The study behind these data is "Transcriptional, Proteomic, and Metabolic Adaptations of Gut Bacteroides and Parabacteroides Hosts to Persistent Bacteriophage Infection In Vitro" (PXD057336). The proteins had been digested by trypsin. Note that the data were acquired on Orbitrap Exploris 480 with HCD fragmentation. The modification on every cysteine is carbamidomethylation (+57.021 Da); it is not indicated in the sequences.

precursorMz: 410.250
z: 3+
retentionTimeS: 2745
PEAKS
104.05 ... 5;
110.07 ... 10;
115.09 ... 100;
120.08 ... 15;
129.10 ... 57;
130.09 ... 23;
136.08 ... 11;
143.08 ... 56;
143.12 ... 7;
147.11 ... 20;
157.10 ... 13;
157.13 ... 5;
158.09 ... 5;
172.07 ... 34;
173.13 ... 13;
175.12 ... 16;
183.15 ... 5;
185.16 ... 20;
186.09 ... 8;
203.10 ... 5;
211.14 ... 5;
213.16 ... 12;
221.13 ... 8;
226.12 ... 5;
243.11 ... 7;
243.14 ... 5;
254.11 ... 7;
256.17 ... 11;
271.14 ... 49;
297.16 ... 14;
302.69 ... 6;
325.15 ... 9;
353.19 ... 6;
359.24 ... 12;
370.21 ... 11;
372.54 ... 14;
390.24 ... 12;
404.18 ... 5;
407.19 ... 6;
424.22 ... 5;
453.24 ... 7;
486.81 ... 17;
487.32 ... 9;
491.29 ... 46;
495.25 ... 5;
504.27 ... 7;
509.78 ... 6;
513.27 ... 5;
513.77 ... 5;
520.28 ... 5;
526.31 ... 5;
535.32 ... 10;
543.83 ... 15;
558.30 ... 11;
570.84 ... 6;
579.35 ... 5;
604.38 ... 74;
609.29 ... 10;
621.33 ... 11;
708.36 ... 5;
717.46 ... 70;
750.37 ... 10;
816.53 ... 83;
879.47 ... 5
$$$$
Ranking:
1) AANGVVILTSKR (prob. 99%)
Modified residues: none
Chemical formula: C53H97N17O16
Share of listed intensity explained: 70%
Cleavages seen: 8 of 11
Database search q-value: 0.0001
Annotated peaks: 115.09 [a2], 129.10 [internal GV-CO], 143.08 [b2], 157.10 [internal GV], 158.09 [y1-NH3], 172.07 [internal NG], 185.16 [internal VI-CO], 186.09 [internal AN], 213.16 [internal VI], 243.11 [internal ANG], 256.17 [internal GVV], 271.14 [internal NGV], 302.69 [y5++], 359.24 [y6++], 370.21 [internal NGVV], 390.24 [y3], 486.81 [y9++], 491.29 [y4], 495.25 [b6-NH3], 535.32 [y10-NH3++], 543.83 [y10++], 570.84 [y11-NH3++], 579.35 [y11++], 604.38 [y5], 717.46 [y6], 816.53 [y7]